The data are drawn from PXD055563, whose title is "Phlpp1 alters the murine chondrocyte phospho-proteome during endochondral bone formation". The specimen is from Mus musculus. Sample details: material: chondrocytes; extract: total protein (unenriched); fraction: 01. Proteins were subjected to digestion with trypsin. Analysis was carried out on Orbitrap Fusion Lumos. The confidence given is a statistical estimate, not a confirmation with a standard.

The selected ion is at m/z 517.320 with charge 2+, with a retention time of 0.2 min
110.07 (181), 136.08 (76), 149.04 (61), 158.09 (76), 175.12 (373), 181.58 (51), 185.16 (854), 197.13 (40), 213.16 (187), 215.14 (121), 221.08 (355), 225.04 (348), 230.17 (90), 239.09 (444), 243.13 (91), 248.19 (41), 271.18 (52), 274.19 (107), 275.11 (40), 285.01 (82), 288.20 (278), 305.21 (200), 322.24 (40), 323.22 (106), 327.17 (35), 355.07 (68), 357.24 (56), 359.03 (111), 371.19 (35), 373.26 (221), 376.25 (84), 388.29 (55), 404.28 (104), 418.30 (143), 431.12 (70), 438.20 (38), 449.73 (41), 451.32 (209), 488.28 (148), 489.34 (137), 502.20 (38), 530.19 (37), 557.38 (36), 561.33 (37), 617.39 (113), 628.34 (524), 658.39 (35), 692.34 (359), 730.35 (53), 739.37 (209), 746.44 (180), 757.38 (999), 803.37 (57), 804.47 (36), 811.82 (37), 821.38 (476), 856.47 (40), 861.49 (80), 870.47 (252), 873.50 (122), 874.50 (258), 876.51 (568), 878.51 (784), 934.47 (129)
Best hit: (tmtpro)-AAVAELR, probability 90%
PTMs: a TMTpro tag on the N-terminus | Molecular formula: C39[13C]7H81N11[15N]2O13 | Monoisotopic mass: 1032.6252 Da | Matched intensity: 14% | Protein match: Threonylcarbamoyl-AMP synthase (Yrdc, Q3U5F4) | Location: 73-79 | Taxon: Mus musculus | Order taken from the database: A2-V3
Explained peaks: 175.12 -> y(1), 288.20 -> y(2), 305.21 -> whole tag, 746.44 -> b(5), 488.28 -> y(4), 617.39 -> b(4), 376.25 -> b(1), 158.09 -> y(1)-NH3, 271.18 -> y(2)-NH3, 658.39 -> y(6)